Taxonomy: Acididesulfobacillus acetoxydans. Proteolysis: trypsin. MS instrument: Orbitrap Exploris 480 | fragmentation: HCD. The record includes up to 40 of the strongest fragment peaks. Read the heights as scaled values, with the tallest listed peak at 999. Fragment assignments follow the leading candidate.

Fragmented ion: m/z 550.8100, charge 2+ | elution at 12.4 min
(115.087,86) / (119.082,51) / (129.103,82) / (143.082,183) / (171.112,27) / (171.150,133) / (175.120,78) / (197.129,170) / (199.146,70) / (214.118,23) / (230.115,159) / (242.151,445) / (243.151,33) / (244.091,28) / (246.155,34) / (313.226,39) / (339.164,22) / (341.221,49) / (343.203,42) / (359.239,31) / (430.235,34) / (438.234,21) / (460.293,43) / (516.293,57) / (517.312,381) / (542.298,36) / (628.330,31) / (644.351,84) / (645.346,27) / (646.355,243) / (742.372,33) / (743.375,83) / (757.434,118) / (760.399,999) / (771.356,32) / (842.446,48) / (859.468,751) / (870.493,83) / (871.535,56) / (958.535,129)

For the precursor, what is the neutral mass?
(m/z − 1.00728) × 2 = 1099.605 Da.

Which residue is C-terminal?
Arginine, i.e. R.

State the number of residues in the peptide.
Length: 11 residues.

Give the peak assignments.
y7 760.399
y8 859.468
b3 242.151
y5 517.312
y6 646.355
b2 143.082
int(VV-CO) 171.150
y9 958.535
a2 115.087
y7-NH3 743.375
y1 175.120
int(VV) 199.146
b4 341.221
y8-NH3 842.446
y4 460.293
a4 313.226
precursor-NH3^2 542.298
y8^2 430.235
y2 246.155
b8 742.372
y3 359.239
int(AV) 171.112
int(VN) 214.118
b5-NH3 438.234

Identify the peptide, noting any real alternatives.
* AAVVNEGTLAR - near certain

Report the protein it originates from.
Ribonuclease 3 (rnc, A0A8S0VY80), residues 100 to 110.

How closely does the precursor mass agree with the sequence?
The error is +6.2 ppm relative to the theoretical m/z of 550.8066.

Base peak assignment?
The peak at m/z 760.399 is assigned to y7, which represents the last 7 residues (NEGTLAR), charge 1+.

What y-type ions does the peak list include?
y1, y2, y3, y4, y5, y6, y7, y8 and y9.